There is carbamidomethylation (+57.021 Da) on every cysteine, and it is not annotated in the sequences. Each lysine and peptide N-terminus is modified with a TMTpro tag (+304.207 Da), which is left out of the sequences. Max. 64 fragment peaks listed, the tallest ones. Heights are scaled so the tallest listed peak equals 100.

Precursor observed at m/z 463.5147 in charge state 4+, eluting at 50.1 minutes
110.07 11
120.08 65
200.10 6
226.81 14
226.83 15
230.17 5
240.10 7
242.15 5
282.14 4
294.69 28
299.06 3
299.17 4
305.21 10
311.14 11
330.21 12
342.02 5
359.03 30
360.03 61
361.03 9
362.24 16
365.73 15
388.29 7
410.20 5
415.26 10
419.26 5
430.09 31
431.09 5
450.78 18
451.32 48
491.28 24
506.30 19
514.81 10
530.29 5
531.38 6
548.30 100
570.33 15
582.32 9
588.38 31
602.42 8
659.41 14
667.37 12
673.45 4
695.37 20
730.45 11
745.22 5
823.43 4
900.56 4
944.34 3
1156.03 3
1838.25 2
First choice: GEGFQQAVAAHK
Confidence: near certain
Modified residues: only the fixed ones
Calculated monoisotopic mass: 1850.0296 Da
Share of listed intensity explained: 66%
Bond coverage: 11 of 11
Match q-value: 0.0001
Neutral mass: 1850.030 Da
Order not shown by the fragments: none
Ion assignments: y1 451.32; y2 588.38; y2²⁺ 294.69; y3 659.41; y3²⁺ 330.21; y4 730.45; y4²⁺ 365.73; y5²⁺ 415.26; y6 900.56; y6²⁺ 450.78; y7²⁺ 514.81; b1 362.24; b2 491.28; b3 548.30; b4 695.37; y7-NH3²⁺ 506.30; y8-NH3²⁺ 570.33; b3-H2O 530.29; a4 667.37; internal QA 200.10; internal AVA 242.15; internal QAV 299.17; immonium H 110.07; immonium F 120.08; whole tag 305.21

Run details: The sample was digested using trypsin. Acquired on Orbitrap Fusion Lumos.